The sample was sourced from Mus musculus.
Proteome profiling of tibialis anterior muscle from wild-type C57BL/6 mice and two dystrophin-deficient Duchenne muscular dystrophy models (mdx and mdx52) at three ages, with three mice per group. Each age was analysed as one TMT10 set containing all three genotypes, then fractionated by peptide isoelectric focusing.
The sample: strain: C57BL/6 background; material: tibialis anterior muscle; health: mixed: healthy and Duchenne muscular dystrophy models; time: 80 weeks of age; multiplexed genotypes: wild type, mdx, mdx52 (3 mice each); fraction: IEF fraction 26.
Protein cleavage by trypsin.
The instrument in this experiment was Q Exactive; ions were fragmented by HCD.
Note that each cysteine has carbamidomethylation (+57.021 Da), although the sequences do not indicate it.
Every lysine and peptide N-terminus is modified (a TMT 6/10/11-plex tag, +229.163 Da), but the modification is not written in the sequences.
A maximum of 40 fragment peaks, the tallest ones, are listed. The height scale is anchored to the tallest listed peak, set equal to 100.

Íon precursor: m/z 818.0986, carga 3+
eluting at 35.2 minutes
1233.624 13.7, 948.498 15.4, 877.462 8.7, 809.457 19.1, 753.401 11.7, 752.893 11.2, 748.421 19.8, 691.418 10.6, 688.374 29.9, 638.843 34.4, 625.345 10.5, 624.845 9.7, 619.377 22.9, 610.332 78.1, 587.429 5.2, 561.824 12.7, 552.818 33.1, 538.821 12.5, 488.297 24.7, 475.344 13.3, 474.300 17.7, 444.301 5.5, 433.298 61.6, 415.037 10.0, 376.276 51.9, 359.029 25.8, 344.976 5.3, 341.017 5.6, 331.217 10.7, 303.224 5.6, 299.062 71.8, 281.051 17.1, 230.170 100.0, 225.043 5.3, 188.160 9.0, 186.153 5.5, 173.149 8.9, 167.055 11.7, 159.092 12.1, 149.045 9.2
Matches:
* KTTGEEN[Deamidated]GVEAEEWGK, 99%
PTMs: deamidation on N7 | Calculated monoisotopic mass: 2451.2738 Da | Mass error: +0.1 ppm | Bond coverage: 12 of 15 | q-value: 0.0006 | Protein: Dynamin-1-like protein (Dnm1l, Q8K1M6) | Residues: 77-92
Identified fragments: 230.170 whole tag; 610.332 b7^2; 433.298 y2; 376.276 y1; 638.843 b8^2; 552.818 b6^2; 688.374 b9^2; 488.297 b5^2; 619.377 y3; 748.421 y4; 948.498 y6; 1233.624 y9; 159.092 imm(W); 753.401 b10^2 13C; 752.893 b10^2; 877.462 y5; 587.429 b1